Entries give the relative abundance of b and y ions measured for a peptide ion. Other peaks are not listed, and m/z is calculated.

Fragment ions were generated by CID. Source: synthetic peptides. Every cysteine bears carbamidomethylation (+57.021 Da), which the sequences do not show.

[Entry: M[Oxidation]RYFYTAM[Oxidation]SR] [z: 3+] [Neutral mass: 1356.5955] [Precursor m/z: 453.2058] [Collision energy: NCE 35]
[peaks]
> pico 175.119 intens. 15 = y1+
> pico 240.615 intens. 15 = y4++
> pico 262.151 intens. 23 = y2+
> pico 291.139 intens. 46 = y5++
> pico 372.671 intens. 31 = y6++
> pico 389.173 intens. 85 = b5++
> pico 409.186 intens. 69 = y3+
> pico 439.697 intens. 100 = b6++
> pico 467.207 intens. 15 = b3+
> pico 475.215 intens. 23 = b7++
> pico 480.223 intens. 85 = y4+
> pico 548.733 intens. 23 = b8++
> pico 581.271 intens. 92 = y5+
> pico 614.276 intens. 54 = b4+
> pico 777.339 intens. 31 = b5+

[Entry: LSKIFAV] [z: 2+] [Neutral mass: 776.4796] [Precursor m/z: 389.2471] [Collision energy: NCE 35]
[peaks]
> pico 118.086 intens. 18 = y1+
> pico 189.123 intens. 20 = y2+
> pico 201.123 intens. 32 = b2+
> pico 329.218 intens. 5 = b3+
> pico 330.708 intens. 20 = b6++
> pico 332.705 intens. 1 = y6++
> pico 336.192 intens. 9 = y3+
> pico 442.302 intens. 11 = b4+
> pico 449.276 intens. 5 = y4+
> pico 577.371 intens. 86 = y5+
> pico 589.371 intens. 27 = b5+
> pico 660.408 intens. 100 = b6+
> pico 664.403 intens. 76 = y6+

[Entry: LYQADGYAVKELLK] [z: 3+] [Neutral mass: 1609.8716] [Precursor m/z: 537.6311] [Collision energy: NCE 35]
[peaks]
> pico 277.155 intens. 8 = b2+
> pico 405.213 intens. 3 = b3+
> pico 510.808 intens. 2 = y9++
> pico 568.322 intens. 3 = y10++
> pico 603.840 intens. 13 = y11++
> pico 667.869 intens. 100 = y12++
> pico 749.401 intens. 15 = y13++

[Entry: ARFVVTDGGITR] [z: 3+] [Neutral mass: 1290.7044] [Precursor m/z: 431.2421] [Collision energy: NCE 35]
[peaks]
> pico 175.119 intens. 7 = y1+
> pico 195.129 intens. 7 = y3++
> pico 223.640 intens. 12 = y4++
> pico 228.146 intens. 9 = b2+
> pico 237.645 intens. 3 = b4++
> pico 252.150 intens. 14 = y5++
> pico 276.167 intens. 100 = y2+
> pico 287.179 intens. 46 = b5++
> pico 309.664 intens. 37 = y6++
> pico 337.703 intens. 78 = b6++
> pico 360.188 intens. 99 = y7++
> pico 375.214 intens. 4 = b3+
> pico 389.251 intens. 35 = y3+
> pico 395.216 intens. 57 = b7++
> pico 409.722 intens. 21 = y8++
> pico 423.727 intens. 44 = b8++
> pico 446.272 intens. 53 = y4+
> pico 452.238 intens. 24 = b9++
> pico 459.256 intens. 2 = y9++
> pico 474.282 intens. 42 = b4+
> pico 503.294 intens. 72 = y5+
> pico 508.780 intens. 35 = b10++
> pico 559.304 intens. 14 = b11++
> pico 573.351 intens. 97 = b5+
> pico 618.321 intens. 41 = y6+
> pico 674.398 intens. 34 = b6+
> pico 719.368 intens. 21 = y7+
> pico 789.425 intens. 9 = b7+
> pico 846.447 intens. 2 = b8+
> pico 903.468 intens. 4 = b9+

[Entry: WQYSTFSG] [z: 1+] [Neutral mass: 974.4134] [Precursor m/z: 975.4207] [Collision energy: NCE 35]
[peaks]
> pico 310.140 intens. 3 = y3+
> pico 315.145 intens. 21 = b2+
> pico 411.187 intens. 4 = y4+
> pico 478.208 intens. 24 = b3+
> pico 498.219 intens. 2 = y5+
> pico 565.241 intens. 14 = b4+
> pico 661.283 intens. 63 = y6+
> pico 666.288 intens. 20 = b5+
> pico 789.341 intens. 7 = y7+
> pico 813.357 intens. 100 = b6+
> pico 900.389 intens. 60 = b7+

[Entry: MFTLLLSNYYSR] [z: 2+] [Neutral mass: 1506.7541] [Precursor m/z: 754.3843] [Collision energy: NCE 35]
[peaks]
> pico 262.151 intens. 9 = y2+
> pico 279.116 intens. 2 = b2+
> pico 380.164 intens. 6 = b3+
> pico 425.214 intens. 15 = y3+
> pico 493.248 intens. 7 = b4+
> pico 588.278 intens. 35 = y4+
> pico 606.332 intens. 32 = b5+
> pico 615.330 intens. 5 = y10++
> pico 688.864 intens. 2 = y11++
> pico 702.321 intens. 39 = y5+
> pico 719.416 intens. 46 = b6+
> pico 789.353 intens. 100 = y6+
> pico 806.448 intens. 11 = b7+
> pico 902.437 intens. 77 = y7+
> pico 920.491 intens. 5 = b8+
> pico 1015.521 intens. 28 = y8+
> pico 1083.554 intens. 11 = b9+
> pico 1128.605 intens. 8 = y9+
> pico 1229.652 intens. 14 = y10+
> pico 1246.618 intens. 18 = b10+
> pico 1333.650 intens. 4 = b11+

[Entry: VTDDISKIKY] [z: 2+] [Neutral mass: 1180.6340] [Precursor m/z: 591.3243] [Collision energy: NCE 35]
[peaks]
> pico 182.081 intens. 4 = y1+
> pico 201.123 intens. 4 = b2+
> pico 310.176 intens. 7 = y2+
> pico 316.150 intens. 2 = b3+
> pico 423.260 intens. 3 = y3+
> pico 431.177 intens. 8 = b4+
> pico 433.753 intens. 2 = y7++
> pico 491.266 intens. 17 = y8++
> pico 500.787 intens. 100 = b9++
> pico 541.790 intens. 21 = y9++
> pico 544.261 intens. 5 = b5+
> pico 551.355 intens. 5 = y4+
> pico 631.293 intens. 1 = b6+
> pico 638.387 intens. 13 = y5+
> pico 751.471 intens. 5 = y6+
> pico 759.388 intens. 4 = b7+
> pico 866.498 intens. 5 = y7+
> pico 872.472 intens. 25 = b8+
> pico 981.525 intens. 15 = y8+
> pico 1000.567 intens. 6 = b9+
> pico 1082.573 intens. 2 = y9+

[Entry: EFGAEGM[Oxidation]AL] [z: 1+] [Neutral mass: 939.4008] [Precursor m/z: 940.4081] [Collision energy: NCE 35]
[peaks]
> pico 334.140 intens. 7 = b3+
> pico 350.174 intens. 5 = y3+
> pico 405.177 intens. 12 = b4+
> pico 407.196 intens. 14 = y4+
> pico 534.219 intens. 14 = b5+
> pico 536.238 intens. 20 = y5+
> pico 591.241 intens. 8 = b6+
> pico 607.276 intens. 12 = y6+
> pico 664.297 intens. 61 = y7+
> pico 738.276 intens. 59 = b7+
> pico 809.313 intens. 100 = b8+
> pico 811.365 intens. 5 = y8+

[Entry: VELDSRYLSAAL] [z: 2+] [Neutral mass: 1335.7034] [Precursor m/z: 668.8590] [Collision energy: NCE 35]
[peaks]
> pico 203.139 intens. 7 = y2+
> pico 229.118 intens. 6 = b2+
> pico 274.176 intens. 3 = y3+
> pico 342.202 intens. 2 = b3+
> pico 361.208 intens. 14 = y4+
> pico 457.229 intens. 3 = b4+
> pico 474.292 intens. 4 = y5+
> pico 532.275 intens. 3 = b9++
> pico 544.261 intens. 6 = b5+
> pico 554.803 intens. 8 = y10++
> pico 567.793 intens. 40 = b10++
> pico 603.312 intens. 100 = b11++
> pico 637.356 intens. 4 = y6+
> pico 700.362 intens. 5 = b6+
> pico 793.457 intens. 2 = y7+
> pico 863.426 intens. 6 = b7+
> pico 880.489 intens. 6 = y8+
> pico 976.510 intens. 44 = b8+
> pico 995.516 intens. 6 = y9+
> pico 1063.542 intens. 13 = b9+
> pico 1108.600 intens. 10 = y10+
> pico 1134.579 intens. 24 = b10+
> pico 1205.616 intens. 5 = b11+

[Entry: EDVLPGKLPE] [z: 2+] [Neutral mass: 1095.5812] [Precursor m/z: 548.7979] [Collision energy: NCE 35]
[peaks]
> pico 245.077 intens. 30 = b2+
> pico 272.160 intens. 2 = y5++
> pico 320.687 intens. 3 = y6++
> pico 344.145 intens. 23 = b3+
> pico 358.197 intens. 5 = y3+
> pico 426.745 intens. 7 = b8++
> pico 426.763 intens. 8 = y8++
> pico 457.229 intens. 37 = b4+
> pico 475.271 intens. 12 = b9++
> pico 484.277 intens. 9 = y9++
> pico 486.292 intens. 3 = y4+
> pico 543.314 intens. 2 = y5+
> pico 640.366 intens. 100 = y6+
> pico 739.398 intens. 3 = b7+
> pico 753.451 intens. 13 = y7+
> pico 852.483 intens. 22 = b8+
> pico 949.535 intens. 1 = b9+